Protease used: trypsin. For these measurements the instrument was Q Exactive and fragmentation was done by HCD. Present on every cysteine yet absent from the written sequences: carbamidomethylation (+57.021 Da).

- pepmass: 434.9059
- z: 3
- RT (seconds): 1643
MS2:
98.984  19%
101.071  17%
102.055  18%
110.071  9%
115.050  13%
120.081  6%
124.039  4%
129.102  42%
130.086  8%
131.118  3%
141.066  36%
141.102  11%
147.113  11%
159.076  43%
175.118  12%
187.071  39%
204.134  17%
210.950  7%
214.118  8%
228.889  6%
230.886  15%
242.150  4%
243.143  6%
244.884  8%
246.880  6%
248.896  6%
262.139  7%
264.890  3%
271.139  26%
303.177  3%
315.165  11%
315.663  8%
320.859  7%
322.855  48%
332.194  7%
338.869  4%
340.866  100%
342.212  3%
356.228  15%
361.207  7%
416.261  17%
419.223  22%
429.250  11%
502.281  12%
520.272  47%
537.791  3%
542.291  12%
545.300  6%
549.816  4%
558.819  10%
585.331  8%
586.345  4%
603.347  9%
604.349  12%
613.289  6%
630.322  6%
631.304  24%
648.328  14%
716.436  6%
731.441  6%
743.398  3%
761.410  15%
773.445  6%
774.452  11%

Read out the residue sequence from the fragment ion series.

The precursor m/z of 434.9059 at charge 3+ translates to a neutral mass of 1301.696 Da.

y series, read from the C-terminus, starting from water plus a proton (19.018):
y1 147.113: +128.095 = K
y2 204.134: +57.021 = G
y3 332.194: +128.060 = Q
y4 419.223: +87.029 = S
y5 520.272: +101.049 = T
y6 648.328: +128.056 = Q
y7 761.410: +113.082 = L/I
Taking the last y ion from MH+ leaves 541.29 = an unassigned stretch

In the b series, reading runs from the N-terminus and begins at a proton (1.007):
b(n) 187.071: +186.064 = a mass that would fit W, or A + D, or E + G
b(n) 542.291: +355.220 = an unassigned stretch

Result: [gap 186.064][gap 355.220]LQTSQGK, incomplete where a mass is shown. I and L are not distinguished.

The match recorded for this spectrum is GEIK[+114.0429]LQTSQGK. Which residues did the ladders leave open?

186.064 Da is GE, whose residues add up to 186.064.
355.220 Da is IK[+114.0429], whose residues add up to 355.222.
Its calculated mass is 1301.694 Da, and the precursor gives 1301.696.

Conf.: 0.99
Marked peaks: y1+ at 147.113 | y2+ at 204.134 | y3+ at 332.194 | y4+ at 419.223 | y5+ at 520.272 | y6+ at 648.328 | y7+ at 761.410 | y8++ at 502.281 | y9++ at 558.819 | b2+ at 187.071 | b4+ at 542.291 | y1-H2O+ at 129.102 | y1-NH3+ at 130.086 | y3-NH3+ at 315.165 | y6-H2O+ at 630.322 | y6-NH3+ at 631.304 | y6-H2O++ at 315.663 | y7-H2O+ at 743.398 | y9-H2O++ at 549.816 | a2+ at 159.076 | int. K[+114.0429]LQT at 585.331 | Q immonium at 101.071 | E immonium at 102.055